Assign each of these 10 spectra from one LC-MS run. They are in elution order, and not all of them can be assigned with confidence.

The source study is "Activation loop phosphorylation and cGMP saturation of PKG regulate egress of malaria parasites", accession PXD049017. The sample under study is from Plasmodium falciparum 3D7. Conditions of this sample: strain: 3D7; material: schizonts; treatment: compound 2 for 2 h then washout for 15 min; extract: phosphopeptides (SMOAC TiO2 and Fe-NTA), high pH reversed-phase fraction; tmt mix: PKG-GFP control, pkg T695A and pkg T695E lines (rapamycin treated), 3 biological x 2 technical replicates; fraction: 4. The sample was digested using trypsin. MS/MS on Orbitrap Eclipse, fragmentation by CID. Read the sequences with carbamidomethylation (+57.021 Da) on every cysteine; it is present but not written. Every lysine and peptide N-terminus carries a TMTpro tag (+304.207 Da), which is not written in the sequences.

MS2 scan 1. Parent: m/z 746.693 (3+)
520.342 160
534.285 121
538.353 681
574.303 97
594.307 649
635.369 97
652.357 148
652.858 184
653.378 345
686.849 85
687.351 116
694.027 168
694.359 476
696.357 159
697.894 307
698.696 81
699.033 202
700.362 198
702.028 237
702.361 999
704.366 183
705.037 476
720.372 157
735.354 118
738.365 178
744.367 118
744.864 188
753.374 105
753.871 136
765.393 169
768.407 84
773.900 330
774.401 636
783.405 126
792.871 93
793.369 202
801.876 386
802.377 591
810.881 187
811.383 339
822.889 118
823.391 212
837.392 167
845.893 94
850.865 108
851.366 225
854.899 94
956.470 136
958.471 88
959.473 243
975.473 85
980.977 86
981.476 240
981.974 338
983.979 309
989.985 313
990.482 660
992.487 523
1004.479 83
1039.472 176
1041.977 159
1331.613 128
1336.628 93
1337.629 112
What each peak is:
- y2, 538.353
- y3, 653.378
- y4, 768.407
- y11++, 822.889
- b3, 594.307
- b5, 837.392
- b12++, 850.865
- y2-H2O, 520.342
- y3-H2O, 635.369
- y8-H3PO4++, 574.303
- y9-H3PO4++, 652.357
- y11-H3PO4++, 773.900
- b10-H3PO4++, 686.849
- b11-H3PO4++, 744.367
- b12-H3PO4++, 801.876
- y9-H3PO4++ isotope, 652.858
- b10-H3PO4++ isotope, 687.351
- b11-H3PO4++ isotope, 744.864
- b12-H3PO4++ isotope, 802.377
- y11++ isotope, 823.391
Candidate: SSDNERGPS(ph)RDDSK 90%

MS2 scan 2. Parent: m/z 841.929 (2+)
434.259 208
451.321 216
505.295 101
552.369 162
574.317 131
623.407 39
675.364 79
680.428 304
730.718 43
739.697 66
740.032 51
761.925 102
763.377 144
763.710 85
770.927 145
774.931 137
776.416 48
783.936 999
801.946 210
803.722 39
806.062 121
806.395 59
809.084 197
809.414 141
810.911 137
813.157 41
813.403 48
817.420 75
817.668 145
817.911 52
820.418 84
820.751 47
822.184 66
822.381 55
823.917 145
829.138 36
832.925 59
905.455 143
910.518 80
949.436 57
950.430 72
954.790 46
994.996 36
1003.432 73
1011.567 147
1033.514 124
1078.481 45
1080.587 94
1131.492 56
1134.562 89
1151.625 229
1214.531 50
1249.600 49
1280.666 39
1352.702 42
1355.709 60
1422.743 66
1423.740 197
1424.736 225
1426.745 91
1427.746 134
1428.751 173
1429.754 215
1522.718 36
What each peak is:
- y1, 451.321
- y2, 552.369
- y3, 623.407
- y4, 680.428
- y6, 910.518
- y7, 1011.567
- y9, 1249.600
- b1, 434.259
- b2, 505.295
- b6, 1003.432
- b8, 1131.492
- y8-H3PO4, 1080.587
- y9-H3PO4, 1151.625
- b3-H3PO4, 574.317
- b4-H3PO4, 675.364
- b5-H3PO4, 776.416
- b6-H3PO4, 905.455
- b8-H3PO4, 1033.514
- b9-H3PO4, 1134.562
- b9-H2O, 1214.531
- p-H2O++, 832.925
Candidate: EAS(ph)TTEGATK 95%

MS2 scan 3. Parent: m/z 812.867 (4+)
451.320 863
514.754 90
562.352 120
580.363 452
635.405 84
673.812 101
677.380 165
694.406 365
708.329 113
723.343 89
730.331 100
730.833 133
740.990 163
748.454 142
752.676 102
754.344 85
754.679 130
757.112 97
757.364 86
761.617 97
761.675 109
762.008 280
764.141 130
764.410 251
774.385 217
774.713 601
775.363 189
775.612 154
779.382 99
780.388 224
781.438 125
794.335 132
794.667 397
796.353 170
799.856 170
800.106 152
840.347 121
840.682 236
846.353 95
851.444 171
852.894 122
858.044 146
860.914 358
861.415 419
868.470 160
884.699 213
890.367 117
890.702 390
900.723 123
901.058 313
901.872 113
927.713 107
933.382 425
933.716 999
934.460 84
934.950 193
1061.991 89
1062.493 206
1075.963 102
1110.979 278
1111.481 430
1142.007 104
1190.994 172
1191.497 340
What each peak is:
- y1, 451.320
- y2, 580.363
- y3, 694.406
- y4, 781.438
- y5, 868.470
- y6++, 514.754
- y11++, 846.353
- b11++, 779.382
- b12++, 860.914
- b16++, 1110.979
- b16+++, 740.990
- b17++, 1190.994
- b17+++, 794.335
- b20+++, 890.367
- b21+++, 933.382
- y2-H2O, 562.352
- y3-NH3, 677.380
- y4-NH3, 764.410
- y5-NH3, 851.444
- b16-H3PO4++, 1061.991
- b17-H3PO4++, 1142.007
- b12++ isotope, 861.415
- b21+++ isotope, 933.716
- b16-H3PO4++ isotope, 1062.493
- b16++ isotope, 1111.481
- b17++ isotope, 1191.497
Candidate: NHETDEGSNRLYFS(ph)DACSSNEK 90%

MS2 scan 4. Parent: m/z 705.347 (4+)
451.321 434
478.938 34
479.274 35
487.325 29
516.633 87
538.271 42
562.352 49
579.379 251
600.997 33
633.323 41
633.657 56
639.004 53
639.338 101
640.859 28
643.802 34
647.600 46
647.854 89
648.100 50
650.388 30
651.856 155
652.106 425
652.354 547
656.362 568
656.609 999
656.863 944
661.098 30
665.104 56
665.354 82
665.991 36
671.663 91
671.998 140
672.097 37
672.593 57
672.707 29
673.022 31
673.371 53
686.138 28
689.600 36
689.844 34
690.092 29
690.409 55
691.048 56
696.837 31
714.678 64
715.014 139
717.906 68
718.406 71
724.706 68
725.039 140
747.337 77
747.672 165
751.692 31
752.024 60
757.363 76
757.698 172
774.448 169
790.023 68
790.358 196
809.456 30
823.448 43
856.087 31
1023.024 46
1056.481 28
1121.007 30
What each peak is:
- y1, 451.321
- y2, 579.379
- y4, 823.448
- b3++, 487.325
- b7++, 717.906
- b7+++, 478.938
- b8++, 774.448
- b8+++, 516.633
- b13+++, 747.337
- b14+++, 790.023
- y2-NH3, 562.352
- y3-H2O, 690.409
- y8-H3PO4++, 643.802
- b7+++ isotope, 479.274
- b7++ isotope, 718.406
- b13+++ isotope, 747.672
Candidate: KVHM(ox)NEALS(ph)S(ph)NDEQK 90%

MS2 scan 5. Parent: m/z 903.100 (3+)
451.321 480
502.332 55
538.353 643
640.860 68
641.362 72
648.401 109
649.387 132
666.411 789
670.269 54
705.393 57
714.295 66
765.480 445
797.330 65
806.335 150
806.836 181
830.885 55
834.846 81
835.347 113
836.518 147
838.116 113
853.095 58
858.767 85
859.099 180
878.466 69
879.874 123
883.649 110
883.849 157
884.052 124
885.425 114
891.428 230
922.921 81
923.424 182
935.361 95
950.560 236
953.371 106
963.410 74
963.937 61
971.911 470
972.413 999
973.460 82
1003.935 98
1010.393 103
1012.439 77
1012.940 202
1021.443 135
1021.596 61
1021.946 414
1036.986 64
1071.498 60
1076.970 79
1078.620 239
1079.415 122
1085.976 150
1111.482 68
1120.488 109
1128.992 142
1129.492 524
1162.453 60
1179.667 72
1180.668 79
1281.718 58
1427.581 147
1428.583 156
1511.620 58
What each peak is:
- y1, 451.321
- y2, 538.353
- y3, 666.411
- y4, 765.480
- y5, 836.518
- y6, 950.560
- y7, 1021.596
- y8, 1078.620
- y9, 1179.667
- y10++, 640.860
- b6, 953.371
- b7, 1010.393
- b12, 1427.581
- y3-H2O, 648.401
- y3-NH3, 649.387
- y20-NH3++, 1129.492
- b6-H2O, 935.361
- b8-H2O, 1079.415
- y10++ isotope, 641.362
- y9 isotope, 1180.668
- b12 isotope, 1428.583
Candidate: GAS(ph)T(ph)TAGSTTGATTGANAVQSK 70%; GAS(ph)TT(ph)AGSTTGATTGANAVQSK 15%; GAST(ph)T(ph)AGSTTGATTGANAVQSK 10%
Positional isomers that this scan does not fully resolve.

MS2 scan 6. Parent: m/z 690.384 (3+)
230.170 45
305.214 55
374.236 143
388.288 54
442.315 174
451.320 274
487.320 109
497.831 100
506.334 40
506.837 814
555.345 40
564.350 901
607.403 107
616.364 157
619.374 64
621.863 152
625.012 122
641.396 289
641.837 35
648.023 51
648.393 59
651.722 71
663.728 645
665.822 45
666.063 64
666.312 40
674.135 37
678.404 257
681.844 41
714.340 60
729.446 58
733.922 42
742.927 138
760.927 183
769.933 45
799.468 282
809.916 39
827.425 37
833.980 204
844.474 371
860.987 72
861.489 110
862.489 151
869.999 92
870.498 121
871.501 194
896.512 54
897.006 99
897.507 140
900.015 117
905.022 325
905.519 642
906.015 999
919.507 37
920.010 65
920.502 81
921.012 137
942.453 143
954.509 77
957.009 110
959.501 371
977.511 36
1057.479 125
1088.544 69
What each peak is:
- y1, 451.320
- y2++, 442.315
- y3++, 506.837
- y4++, 564.350
- y5++, 621.863
- y6++, 678.404
- y7++, 742.927
- y8++, 799.468
- b3, 714.340
- b4, 827.425
- b5, 942.453
- b6, 1057.479
- b8++, 809.916
- y3-H2O++, 497.831
- y4-H2O++, 555.345
- y7-H2O++, 733.922
- b2-H3PO4, 487.320
- b3-H3PO4, 616.364
- b4-H3PO4, 729.446
- b5-H3PO4, 844.474
- b6-H3PO4, 959.501
- b7-H3PO4, 1088.544
- b8-H3PO4++, 760.927
- intact tag, 305.214
Candidate: S(ph)IEIDDEKK 99%

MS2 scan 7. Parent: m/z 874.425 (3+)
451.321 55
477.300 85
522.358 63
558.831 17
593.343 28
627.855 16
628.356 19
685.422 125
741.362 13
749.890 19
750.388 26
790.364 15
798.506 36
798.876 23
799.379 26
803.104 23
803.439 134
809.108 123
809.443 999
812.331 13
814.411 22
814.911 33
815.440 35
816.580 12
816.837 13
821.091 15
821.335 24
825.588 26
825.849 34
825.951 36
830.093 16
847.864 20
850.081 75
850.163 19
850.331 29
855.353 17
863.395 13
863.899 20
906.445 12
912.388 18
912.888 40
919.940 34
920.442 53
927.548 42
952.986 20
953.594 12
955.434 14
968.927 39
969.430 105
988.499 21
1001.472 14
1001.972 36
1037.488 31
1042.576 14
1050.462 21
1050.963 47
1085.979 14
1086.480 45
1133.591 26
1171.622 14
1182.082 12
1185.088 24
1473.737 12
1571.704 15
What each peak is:
- y1, 451.321
- y2, 522.358
- y3, 685.422
- y4, 798.506
- y5, 927.548
- y6, 1042.576
- y7, 1171.622
- b3, 953.594
- b3++, 477.300
- b4++, 558.831
- b8++, 847.864
- b9++, 912.388
- b10++, 968.927
- b11++, 1050.462
- b12++, 1085.979
- b5-H3PO4++, 593.343
- b7-H3PO4++, 741.362
- b8-H3PO4++, 798.876
- b9-H3PO4++, 863.395
- b10-H3PO4++, 919.940
- b11-H3PO4++, 1001.472
- b8-H3PO4++ isotope, 799.379
- b9-H3PO4++ isotope, 863.899
- b9++ isotope, 912.888
- b10-H3PO4++ isotope, 920.442
- b11++ isotope, 1050.963
Candidate: KTDYS(ph)S(ph)EDEIYAK 95%

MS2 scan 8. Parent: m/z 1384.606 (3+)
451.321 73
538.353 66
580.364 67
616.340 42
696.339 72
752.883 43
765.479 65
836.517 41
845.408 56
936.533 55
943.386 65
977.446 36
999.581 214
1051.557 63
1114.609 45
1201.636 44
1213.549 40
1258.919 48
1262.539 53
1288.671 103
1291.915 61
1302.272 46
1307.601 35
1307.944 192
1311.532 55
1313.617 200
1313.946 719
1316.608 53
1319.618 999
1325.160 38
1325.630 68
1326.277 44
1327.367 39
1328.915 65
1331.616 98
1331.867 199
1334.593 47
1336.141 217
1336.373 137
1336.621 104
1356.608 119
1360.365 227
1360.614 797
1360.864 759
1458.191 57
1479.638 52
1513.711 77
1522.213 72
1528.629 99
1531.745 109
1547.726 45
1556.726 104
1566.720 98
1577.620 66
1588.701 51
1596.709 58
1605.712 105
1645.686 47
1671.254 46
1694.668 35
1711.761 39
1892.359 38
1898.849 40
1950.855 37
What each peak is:
- y1, 451.321
- y2, 538.353
- y4, 765.479
- y5, 836.517
- y6, 999.581
- y7, 1114.609
- y8, 1201.636
- y9, 1288.671
- y11, 1531.745
- b6, 943.386
- y20-H3PO4++, 1313.617
- y24-NH3++, 1596.709
- b4-H3PO4, 616.340
- b6-H3PO4, 845.408
Candidate: GANS(ph)NDSQRNYNFS(ph)EMNNINESSDYANLSK 50%; GANS(ph)NDS(ph)QRNYNFSEMNNINESSDYANLSK 20%; GANS(ph)NDSQRNY(ph)NFSEMNNINESSDYANLSK 15%
Positional isomers that this scan does not fully resolve.

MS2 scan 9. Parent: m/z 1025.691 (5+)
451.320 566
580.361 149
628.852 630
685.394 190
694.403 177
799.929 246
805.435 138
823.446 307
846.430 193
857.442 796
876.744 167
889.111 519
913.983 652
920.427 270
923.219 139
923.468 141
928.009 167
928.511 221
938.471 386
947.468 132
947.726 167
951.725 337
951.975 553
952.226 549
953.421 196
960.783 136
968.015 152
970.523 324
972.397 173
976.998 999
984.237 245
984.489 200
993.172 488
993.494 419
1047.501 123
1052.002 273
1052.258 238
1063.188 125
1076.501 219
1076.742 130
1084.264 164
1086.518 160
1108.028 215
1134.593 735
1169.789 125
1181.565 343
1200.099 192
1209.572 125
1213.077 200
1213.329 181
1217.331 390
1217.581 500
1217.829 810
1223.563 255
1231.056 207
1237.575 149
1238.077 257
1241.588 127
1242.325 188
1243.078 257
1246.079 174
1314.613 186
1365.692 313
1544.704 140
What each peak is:
- y1, 451.320
- y2, 580.361
- y3, 694.403
- y4, 823.446
- y5, 938.471
- b6++, 628.852
- b7++, 685.394
- b9++, 799.929
- b10++, 857.442
- b11++, 913.983
- b12++, 970.523
- b15++, 1134.593
- b18+++, 889.111
- y4-H2O, 805.435
- y8-H3PO4, 1223.563
- y14-H3PO4++, 1108.028
- y15-H3PO4++, 1181.565
- y16-H3PO4++, 1246.079
- y17-H3PO4++, 1314.613
Candidate: KSETSDINDDLINVDMHEFSNNEKDESS(ph)DENEK 40%; KSETSDINDDLINVDMHEFS(ph)NNEKDESSDENEK 30%; KSETSDINDDLINVDMHEFSNNEKDES(ph)SDENEK 30%
Positional isomers that this scan does not fully resolve.

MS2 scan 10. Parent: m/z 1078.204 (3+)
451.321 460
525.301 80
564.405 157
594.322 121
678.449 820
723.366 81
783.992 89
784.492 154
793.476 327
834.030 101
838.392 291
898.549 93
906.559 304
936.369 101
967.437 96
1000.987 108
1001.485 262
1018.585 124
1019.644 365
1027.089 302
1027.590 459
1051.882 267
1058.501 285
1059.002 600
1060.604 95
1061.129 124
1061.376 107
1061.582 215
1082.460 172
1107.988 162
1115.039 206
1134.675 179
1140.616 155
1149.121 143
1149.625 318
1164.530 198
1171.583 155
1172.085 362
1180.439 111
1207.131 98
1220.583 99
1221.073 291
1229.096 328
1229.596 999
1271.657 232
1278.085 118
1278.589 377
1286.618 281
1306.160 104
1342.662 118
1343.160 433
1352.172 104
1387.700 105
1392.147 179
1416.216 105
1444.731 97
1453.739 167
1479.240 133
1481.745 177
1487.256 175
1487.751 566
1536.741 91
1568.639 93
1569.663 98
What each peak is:
- y1, 451.321
- y2, 564.405
- y3, 678.449
- y4, 793.476
- y5, 906.559
- y6, 1019.644
- y7, 1134.675
- y8++, 783.992
- y12++, 1027.089
- y14++, 1149.121
- b2, 525.301
- b5, 936.369
- b7, 1180.439
- b16++, 1278.085
- y12-NH3++, 1018.585
- y14-NH3++, 1140.616
- b3-H3PO4, 594.322
- b4-H3PO4, 723.366
- b5-H3PO4, 838.392
- b6-H3PO4, 967.437
- b7-H3PO4, 1082.460
- b12-H3PO4++, 1000.987
- b13-H3PO4++, 1058.501
- b14-H3PO4++, 1115.039
- b15-H3PO4++, 1171.583
- b16-H3PO4++, 1229.096
- b18-H3PO4++, 1342.662
- y8++ isotope, 784.492
- y12++ isotope, 1027.590
- b13-H3PO4++ isotope, 1059.002
- y14++ isotope, 1149.625
- b15-H3PO4++ isotope, 1172.085
Candidate: GYS(ph)EDEDEEEVKDIIDNLK 99%